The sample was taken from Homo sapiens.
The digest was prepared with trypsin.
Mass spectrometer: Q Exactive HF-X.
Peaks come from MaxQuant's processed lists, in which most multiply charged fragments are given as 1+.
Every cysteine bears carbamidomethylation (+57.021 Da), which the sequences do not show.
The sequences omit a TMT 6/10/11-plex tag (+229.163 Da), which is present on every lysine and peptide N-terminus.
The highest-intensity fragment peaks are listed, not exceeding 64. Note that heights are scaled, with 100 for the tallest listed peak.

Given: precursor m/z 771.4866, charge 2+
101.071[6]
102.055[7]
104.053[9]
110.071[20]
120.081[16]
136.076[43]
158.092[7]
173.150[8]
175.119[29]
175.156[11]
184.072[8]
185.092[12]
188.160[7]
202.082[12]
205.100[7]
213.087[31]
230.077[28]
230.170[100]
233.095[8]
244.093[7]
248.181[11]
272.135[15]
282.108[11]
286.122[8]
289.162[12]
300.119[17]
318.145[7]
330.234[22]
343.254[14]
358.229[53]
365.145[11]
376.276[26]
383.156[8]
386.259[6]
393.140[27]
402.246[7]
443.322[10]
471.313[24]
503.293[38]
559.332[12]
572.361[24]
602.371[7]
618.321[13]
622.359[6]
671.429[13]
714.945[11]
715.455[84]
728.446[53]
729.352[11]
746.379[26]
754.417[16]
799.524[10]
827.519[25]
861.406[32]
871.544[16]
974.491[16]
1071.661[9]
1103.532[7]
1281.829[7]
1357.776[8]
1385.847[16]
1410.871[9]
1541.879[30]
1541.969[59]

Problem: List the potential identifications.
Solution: QLTVGVPKEI (prob. 0.99)

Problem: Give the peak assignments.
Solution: immonium Q = 101.071; immonium E = 102.055; intact tag = 230.170; a1 = 330.234; b1 = 358.229; a2 = 443.322; b2 = 471.313; b3 = 572.361; b4 = 671.429; y4 = 715.455; b5 = 728.446; a6 = 799.524; b6 = 827.519; y6 = 871.544; y8 = 1071.661; b8 = 1281.829; b9 = 1410.871; precursor = 1541.969

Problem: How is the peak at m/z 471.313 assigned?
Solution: m/z 471.313 represents b2, namely the first 2 residues (QL), charge 1+.